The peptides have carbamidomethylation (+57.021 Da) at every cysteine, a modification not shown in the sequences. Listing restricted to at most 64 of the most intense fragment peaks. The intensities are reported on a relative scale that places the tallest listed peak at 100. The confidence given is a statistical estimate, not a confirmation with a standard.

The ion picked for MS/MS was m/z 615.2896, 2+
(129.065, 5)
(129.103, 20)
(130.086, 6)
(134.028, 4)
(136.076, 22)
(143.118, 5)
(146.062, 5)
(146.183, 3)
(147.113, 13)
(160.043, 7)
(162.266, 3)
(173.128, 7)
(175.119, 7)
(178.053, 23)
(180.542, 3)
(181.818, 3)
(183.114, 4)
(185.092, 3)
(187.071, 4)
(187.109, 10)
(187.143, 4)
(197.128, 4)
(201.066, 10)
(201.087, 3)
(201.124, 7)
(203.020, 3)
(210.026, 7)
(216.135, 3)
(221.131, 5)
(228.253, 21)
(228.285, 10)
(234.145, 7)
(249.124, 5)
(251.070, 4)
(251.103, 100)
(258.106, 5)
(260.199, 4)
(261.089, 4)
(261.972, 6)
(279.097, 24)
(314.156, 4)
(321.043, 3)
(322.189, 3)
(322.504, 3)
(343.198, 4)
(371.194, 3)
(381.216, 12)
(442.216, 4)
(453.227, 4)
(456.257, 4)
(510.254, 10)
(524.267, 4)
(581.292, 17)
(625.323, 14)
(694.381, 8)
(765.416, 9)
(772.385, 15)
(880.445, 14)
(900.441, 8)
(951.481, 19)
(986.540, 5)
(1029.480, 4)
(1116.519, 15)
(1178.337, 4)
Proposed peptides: {"DYADAIAEFSK": "99%"}
Elemental formula: C55H80N12O20 | Precursor error: +2.8 ppm | Intensity explained: 51% | Backbone bonds with an ion: 9 of 10
Peak identities: 129.103 is y1-H2O, 130.086 is y1-NH3, 136.076 is imm Y, 147.113 is y1, 187.071 is int. AD, 201.087 is int. AE, 216.135 is y2-H2O, 234.145 is y2, 251.103 is a2, 261.089 is b2-H2O, 279.097 is b2, 371.194 is int. ADAI, 381.216 is y3, 510.254 is y4, 581.292 is y5, 694.381 is y6, 765.416 is y7, 880.445 is y8, 951.481 is y9

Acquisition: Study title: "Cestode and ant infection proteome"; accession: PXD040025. The sample originates from Temnothorax nylanderi. Protein digestion was performed with trypsin. Which instrument and fragmentation? Q Exactive HF and HCD.